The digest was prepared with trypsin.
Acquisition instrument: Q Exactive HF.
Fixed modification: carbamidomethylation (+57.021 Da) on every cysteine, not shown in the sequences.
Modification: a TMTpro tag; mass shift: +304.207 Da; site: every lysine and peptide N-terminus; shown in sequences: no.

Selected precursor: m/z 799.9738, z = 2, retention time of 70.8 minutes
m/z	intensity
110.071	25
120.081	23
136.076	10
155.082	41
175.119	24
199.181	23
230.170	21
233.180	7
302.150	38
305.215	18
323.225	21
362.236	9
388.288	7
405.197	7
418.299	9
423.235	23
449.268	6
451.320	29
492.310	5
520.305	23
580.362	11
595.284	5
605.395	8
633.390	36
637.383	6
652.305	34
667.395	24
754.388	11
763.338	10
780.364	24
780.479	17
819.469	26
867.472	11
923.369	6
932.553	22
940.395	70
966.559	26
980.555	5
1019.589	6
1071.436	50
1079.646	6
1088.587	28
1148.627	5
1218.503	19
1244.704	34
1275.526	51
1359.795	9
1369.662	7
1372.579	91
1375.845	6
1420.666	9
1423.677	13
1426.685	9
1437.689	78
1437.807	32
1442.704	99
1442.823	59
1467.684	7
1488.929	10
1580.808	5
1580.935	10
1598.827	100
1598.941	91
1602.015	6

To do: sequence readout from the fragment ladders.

The neutral mass is 1597.933 Da for the 2+ precursor at m/z 799.9738.

From the C-terminus, the y series, with water plus one proton (19.018) as its origin:
y1 451.320: +432.302 = K(+304.21)
y2 580.362: +129.042 = E
y3 667.395: +87.033 = S
y4 780.479: +113.084 = L/I
y5 966.559: +186.080 = W
y6 1079.646: +113.087 = L/I
MH+ exceeds the last y ion by 519.29, corresponding to a gap consistent with N + T, or Q + S, after taking off the terminal +304.21

b fragments, read from the N-terminus, starting with one proton (1.007):
b1 362.236: +361.229 = G with the terminal +304.21
b2 449.268: +87.032 = S
b3 520.305: +71.037 = A
b4 633.390: +113.085 = L/I
b5 819.469: +186.079 = W
b6 932.553: +113.084 = L/I
b7 1019.589: +87.036 = S
b8 1148.627: +129.038 = E
The gap from the last b ion to the whole peptide (MH+, less water) is 432.30, which corresponds to K(+304.21)

With a calculated mass of 1597.932 Da, GSAIWLSEK is the matched peptide. The ladders do not distinguish L from I.

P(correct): 0.99
Peak labels: whole tag at 305.22 | b1 at 362.24 | b2 at 449.27 | y1 at 451.32 | a3 at 492.31 | b3 at 520.31 | y2 at 580.36 | a4 at 605.40 | b4 at 633.39 | y3 at 667.40 | y4 at 780.48 | b5 at 819.47 | b6 at 932.55 | y5 at 966.56 | b7 at 1019.59 | y6 at 1079.65 | b8 at 1148.63 | precursor at 1598.94